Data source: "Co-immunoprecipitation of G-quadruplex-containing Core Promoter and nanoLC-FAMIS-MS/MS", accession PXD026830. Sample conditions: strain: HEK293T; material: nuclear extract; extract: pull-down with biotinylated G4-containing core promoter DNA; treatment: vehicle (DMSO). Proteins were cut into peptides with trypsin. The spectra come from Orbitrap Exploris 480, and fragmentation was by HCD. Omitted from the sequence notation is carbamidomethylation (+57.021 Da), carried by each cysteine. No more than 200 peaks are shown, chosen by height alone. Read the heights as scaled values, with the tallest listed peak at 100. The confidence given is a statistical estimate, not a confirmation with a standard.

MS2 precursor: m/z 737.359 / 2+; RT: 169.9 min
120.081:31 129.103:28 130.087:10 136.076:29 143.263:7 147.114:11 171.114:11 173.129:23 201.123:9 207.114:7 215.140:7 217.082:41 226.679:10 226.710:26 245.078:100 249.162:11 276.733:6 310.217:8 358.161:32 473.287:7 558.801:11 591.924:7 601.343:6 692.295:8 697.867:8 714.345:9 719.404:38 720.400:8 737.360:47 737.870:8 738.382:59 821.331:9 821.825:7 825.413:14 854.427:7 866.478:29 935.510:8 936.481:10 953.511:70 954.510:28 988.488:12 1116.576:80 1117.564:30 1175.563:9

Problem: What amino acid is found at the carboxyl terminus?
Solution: Lysine, written K.

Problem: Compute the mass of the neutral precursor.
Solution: It is 1472.703 Da, since (m/z − 1.00728) × 2 gives that value.

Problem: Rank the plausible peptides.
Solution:
#1 DEIYSFSESLRK (prob. 0.90)

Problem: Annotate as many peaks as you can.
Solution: 147.11 -> y1, 719.40 -> y6, 866.48 -> y7, 953.51 -> y8, 1116.58 -> y9, 245.08 -> b2, 358.16 -> b3, 129.10 -> y1-H2O, 130.09 -> y1-NH3, 936.48 -> y8-NH3, 217.08 -> a2, 173.13 -> internal SL-CO, 201.12 -> internal SL, 120.08 -> imm F, 136.08 -> imm Y, 720.40 -> y6 iso1, 954.51 -> y8 iso1

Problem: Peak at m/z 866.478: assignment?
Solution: m/z 866.478, ion y7, the last 7 residues (FSESLRK), charge 1+.

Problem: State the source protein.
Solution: X-ray repair cross-complementing protein 5 (XRCC5, P13010), residues 222 to 233.